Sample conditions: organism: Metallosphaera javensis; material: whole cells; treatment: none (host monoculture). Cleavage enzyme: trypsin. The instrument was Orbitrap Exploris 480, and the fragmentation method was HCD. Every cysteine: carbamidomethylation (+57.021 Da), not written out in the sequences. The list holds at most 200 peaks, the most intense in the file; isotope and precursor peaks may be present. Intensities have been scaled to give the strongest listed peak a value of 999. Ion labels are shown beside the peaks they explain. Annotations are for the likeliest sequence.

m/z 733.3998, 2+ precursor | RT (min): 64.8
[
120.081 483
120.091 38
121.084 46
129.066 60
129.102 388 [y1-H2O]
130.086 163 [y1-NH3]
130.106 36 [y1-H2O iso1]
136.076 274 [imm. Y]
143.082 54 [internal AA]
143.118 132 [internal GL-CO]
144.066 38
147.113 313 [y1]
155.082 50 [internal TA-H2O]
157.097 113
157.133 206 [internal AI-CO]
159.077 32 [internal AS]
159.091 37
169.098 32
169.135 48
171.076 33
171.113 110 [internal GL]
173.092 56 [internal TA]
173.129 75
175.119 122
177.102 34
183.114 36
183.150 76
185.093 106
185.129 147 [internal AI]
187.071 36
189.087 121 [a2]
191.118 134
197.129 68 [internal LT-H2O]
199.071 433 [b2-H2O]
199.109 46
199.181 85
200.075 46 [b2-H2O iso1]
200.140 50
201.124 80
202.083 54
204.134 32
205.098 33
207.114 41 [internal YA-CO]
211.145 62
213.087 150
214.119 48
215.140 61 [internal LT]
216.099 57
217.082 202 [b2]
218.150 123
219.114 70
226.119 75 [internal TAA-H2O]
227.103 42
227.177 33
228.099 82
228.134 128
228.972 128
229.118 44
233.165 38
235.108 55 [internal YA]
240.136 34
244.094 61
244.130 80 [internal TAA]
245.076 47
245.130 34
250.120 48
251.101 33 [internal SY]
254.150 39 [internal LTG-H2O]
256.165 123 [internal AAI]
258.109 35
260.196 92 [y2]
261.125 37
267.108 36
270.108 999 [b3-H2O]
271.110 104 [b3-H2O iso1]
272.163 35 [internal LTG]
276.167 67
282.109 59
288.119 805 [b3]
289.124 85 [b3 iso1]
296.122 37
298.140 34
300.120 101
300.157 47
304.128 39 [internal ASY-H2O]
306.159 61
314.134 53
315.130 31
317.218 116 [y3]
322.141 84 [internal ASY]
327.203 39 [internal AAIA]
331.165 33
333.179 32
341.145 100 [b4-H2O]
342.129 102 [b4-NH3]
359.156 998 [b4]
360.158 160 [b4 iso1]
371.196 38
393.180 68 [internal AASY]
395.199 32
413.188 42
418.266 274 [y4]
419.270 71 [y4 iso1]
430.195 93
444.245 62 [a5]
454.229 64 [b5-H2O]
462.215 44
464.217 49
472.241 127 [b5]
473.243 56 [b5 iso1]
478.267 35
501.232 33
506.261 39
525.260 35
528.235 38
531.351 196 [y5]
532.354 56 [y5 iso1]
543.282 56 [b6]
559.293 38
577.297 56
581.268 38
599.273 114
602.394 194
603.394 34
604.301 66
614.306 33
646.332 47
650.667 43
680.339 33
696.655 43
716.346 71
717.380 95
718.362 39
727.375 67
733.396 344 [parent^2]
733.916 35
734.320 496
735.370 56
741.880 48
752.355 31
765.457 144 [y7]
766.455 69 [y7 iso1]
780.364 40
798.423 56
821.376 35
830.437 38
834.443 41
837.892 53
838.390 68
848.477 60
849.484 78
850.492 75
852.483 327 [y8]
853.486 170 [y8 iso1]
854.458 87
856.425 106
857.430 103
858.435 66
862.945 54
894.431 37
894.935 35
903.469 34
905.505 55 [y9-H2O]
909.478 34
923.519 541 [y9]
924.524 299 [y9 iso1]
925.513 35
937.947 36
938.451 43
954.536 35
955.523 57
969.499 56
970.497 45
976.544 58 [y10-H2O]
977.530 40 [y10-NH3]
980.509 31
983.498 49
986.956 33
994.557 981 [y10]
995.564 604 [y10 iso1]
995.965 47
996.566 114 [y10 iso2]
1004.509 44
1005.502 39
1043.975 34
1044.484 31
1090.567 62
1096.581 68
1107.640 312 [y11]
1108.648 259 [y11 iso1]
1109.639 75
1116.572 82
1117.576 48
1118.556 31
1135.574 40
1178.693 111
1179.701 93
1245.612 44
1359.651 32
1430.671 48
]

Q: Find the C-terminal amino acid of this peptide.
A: Lysine, written K.

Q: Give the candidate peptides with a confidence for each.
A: N[Deamidated]TAAIAASYALTGLK
How sure: firm

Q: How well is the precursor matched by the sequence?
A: A theoretical m/z of 733.3985 puts the error at +1.8 ppm.